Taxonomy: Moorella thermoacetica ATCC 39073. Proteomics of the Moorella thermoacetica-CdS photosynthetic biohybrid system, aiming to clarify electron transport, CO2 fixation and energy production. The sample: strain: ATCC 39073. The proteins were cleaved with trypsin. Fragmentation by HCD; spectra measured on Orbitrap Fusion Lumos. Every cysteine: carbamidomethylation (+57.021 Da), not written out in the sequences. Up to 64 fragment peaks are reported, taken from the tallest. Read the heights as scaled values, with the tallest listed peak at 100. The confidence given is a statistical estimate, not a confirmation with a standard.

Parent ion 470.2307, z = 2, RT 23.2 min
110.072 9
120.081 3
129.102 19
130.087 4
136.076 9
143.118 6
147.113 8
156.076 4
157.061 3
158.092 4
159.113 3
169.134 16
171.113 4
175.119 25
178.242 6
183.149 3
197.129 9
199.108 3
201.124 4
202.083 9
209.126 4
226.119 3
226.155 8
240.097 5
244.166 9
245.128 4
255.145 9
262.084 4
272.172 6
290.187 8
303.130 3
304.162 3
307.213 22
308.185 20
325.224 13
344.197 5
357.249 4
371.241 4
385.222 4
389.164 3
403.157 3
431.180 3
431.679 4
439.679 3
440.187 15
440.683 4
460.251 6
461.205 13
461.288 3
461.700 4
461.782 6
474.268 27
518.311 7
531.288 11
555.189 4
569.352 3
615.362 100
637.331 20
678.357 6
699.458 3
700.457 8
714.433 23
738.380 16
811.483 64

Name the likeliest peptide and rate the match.
SNTYGLER
ID confidence: high

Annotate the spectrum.
136.076: Y immonium
158.092: y1-NH3
175.119: y1
202.083: b2
303.130: b3
304.162: y2
474.268: y4
637.331: y5
738.380: y6
Likely interfering peptide: KPVPFVPR [z=2] - b2 226.155, y2 272.172, b3 325.224, y3 371.241, y4 518.311, y5 615.362, y6 714.433, y7 811.483